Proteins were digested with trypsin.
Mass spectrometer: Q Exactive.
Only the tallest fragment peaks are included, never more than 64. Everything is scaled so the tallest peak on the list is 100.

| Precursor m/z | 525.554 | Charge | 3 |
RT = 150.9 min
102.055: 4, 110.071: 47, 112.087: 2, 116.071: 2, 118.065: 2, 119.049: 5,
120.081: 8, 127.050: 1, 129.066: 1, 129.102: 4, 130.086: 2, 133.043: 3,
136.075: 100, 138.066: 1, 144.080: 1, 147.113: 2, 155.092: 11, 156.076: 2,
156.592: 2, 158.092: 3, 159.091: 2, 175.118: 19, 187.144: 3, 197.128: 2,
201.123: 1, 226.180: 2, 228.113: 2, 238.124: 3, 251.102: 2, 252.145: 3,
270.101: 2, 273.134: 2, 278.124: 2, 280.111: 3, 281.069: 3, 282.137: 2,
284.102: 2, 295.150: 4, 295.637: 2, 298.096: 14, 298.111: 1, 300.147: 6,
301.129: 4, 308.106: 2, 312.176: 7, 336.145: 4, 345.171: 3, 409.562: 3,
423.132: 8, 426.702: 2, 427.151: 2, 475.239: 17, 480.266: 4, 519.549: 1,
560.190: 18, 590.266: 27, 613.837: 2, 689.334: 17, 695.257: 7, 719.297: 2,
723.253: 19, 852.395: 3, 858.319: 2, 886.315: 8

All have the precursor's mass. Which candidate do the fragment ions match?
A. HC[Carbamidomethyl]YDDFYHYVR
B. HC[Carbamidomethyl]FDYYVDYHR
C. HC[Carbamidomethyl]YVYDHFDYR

The answer is B. Matched b and y ions: 3 for A, 16 for B and 3 for C.

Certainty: firm, 99%
Ion assignments:
immonium H 110.071
immonium R-NH3 112.087
immonium F 120.081
immonium C(cam) 133.043
immonium Y 136.075
y2(2+) 156.592
y1-NH3 158.092
y1 175.118
y3(2+) 238.124
a2 270.101
int. YH-CO 273.134
int. C[Carbamidomethyl]F-CO 280.111
y2-NH3 295.150
y4(2+) 295.637
b2 298.096
int. YH 301.129
int. C[Carbamidomethyl]F 308.106
y2 312.176
y5(2+) 345.171
int. C[Carbamidomethyl]FD 423.132
y6(2+) 426.702
b3-H2O 427.151
y3 475.239
precursor-H2O(3+) 519.549
b4 560.190
y4 590.266
y5 689.334
a5 695.257
y10(2+) 719.297
b5 723.253
y6 852.395
a6 858.319
b6 886.315